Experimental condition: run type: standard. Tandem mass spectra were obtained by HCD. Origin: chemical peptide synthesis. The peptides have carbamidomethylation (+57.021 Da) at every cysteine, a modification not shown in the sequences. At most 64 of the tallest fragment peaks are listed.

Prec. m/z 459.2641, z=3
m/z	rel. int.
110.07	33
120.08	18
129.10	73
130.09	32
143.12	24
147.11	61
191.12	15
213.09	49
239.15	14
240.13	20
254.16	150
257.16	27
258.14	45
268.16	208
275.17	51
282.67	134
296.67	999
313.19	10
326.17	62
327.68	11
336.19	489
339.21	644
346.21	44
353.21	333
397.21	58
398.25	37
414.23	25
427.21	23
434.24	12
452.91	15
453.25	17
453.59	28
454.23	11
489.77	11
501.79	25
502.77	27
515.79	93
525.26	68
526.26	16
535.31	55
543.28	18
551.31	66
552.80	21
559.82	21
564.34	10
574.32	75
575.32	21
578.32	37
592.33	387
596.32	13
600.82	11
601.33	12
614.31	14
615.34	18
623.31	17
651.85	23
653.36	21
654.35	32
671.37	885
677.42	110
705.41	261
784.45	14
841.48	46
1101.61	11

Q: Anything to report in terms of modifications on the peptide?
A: Modifications to report: none.

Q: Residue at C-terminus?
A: Residue: lysine (K).

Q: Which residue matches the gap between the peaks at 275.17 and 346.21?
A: The residue matching the gap of 71.04 is alanine (A), residue mass 71.04.

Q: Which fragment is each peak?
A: {"y1 +K": 147.11, "y2 +Q": 275.17, "y3 +A": 346.21, "y5 +DL": 574.32, "y6 +P": 671.37, "y6++": 336.19, "y7 +I": 784.45, "y8 +G": 841.48, "y9++ +H": 489.77, "b4": 398.25, "b5 +H": 535.31, "b5++": 268.16, "b6 +G": 592.33, "b6++": 296.67, "b7 +I": 705.41, "b7++": 353.21, "b10++ +PDL": 515.79, "b11 +A": 1101.61, "b11++": 551.31, "b12++ +Q": 615.34, "y1-H2O": 129.10, "y1-NH3": 130.09, "y2-H2O": 257.16, "y2-NH3": 258.14, "y6-H2O": 653.36, "y6-NH3": 654.35, "y6-NH3++": 327.68, "b2-NH3": 239.15, "b2-NH3++": 120.08, "b4-NH3++": 191.12, "a7": 677.42, "parent-NH3+++": 453.59, "int. PD": 213.09, "int. LAQ": 313.19, "int. IPD": 326.17, "int. PDLA": 397.21, "int. PDLAQ": 525.26, "imm. H": 110.07}

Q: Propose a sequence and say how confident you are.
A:
1. VRAAHGIPDLAQK, confident